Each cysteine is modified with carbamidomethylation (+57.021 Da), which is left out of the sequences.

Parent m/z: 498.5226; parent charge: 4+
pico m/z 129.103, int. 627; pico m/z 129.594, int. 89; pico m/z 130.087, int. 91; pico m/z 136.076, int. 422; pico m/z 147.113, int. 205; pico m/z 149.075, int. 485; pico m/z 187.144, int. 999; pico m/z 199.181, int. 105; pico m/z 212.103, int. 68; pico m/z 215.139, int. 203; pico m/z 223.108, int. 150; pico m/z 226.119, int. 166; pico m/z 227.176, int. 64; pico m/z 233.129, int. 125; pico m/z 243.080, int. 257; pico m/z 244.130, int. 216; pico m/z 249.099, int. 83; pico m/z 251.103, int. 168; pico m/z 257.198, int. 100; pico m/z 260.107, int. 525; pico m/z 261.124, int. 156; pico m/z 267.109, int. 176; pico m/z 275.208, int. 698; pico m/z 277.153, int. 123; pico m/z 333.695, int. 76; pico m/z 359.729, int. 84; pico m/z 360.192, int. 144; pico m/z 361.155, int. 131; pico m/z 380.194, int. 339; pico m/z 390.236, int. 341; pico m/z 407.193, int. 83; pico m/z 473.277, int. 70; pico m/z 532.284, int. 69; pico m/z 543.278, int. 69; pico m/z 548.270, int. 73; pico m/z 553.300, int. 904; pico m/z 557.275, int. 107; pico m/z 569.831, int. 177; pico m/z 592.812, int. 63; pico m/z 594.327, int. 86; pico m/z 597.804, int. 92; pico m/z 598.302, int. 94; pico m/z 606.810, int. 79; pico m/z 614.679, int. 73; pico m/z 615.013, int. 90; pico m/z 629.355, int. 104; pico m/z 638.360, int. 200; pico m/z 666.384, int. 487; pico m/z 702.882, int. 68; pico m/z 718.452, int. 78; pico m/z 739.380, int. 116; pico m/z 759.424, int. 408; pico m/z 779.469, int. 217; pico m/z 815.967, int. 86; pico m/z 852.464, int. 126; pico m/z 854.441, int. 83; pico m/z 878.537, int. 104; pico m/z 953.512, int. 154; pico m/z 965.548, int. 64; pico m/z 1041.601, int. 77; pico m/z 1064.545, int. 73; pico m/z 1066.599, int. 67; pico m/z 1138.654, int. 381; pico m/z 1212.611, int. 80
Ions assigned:
147.113: y1 +K
275.208: y2 +K
390.236: y3 +D
553.300: y4 +Y
277.153: y4++
666.384: y5 +L
333.695: y5++
779.469: y6 +L
878.537: y7 +V
1041.601: y8 +Y
1138.654: y9 +P
569.831: y9++
638.360: y10++ +H
702.882: y11++ +E
759.424: y12++ +L
815.967: y13++ +I
260.107: b2 +MQ
361.155: b3 +T
557.275: b9++
1212.611: b10 +V
606.810: b10++
129.103: y1-H2O
130.087: y1-NH3
257.198: y2-H2O
129.594: y2-NH3++
629.355: y10-H2O++
243.080: b2-NH3
548.270: b9-H2O++
597.804: b10-H2O++
598.302: b10-NH3++
187.144: int(TI-CO)
199.181: int(IL-CO)
215.139: int(TI)
227.176: int(IL)
233.129: int(PY-CO)
244.130: int(DK)
249.099: int(EH-H2O)
261.124: int(PY)
267.109: int(EH)
360.192: int(PYV)
380.194: int(LEH)
407.193: int(YDK)
473.277: int(PYVL)
136.076: imm. Y
Sequences that fit:
- MQTILEHPYVLLYDKK (confident)
Modifications: none; Share of listed intensity explained: 81%; Cleavages seen: 14 of 15; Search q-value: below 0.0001; From protein: Chaperonin GroEL (groL, A0AA86AMM9); Residues: 210-225

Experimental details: Organisms in this study: Sulfurospirillum multivorans and Sulfurospirillum cavolei NBRC 109482. Sample details: material: cells; extract: crude extract, short SDS gel cleanup. enzyme=trypsin. MS instrument: Orbitrap Fusion | fragmentation: HCD.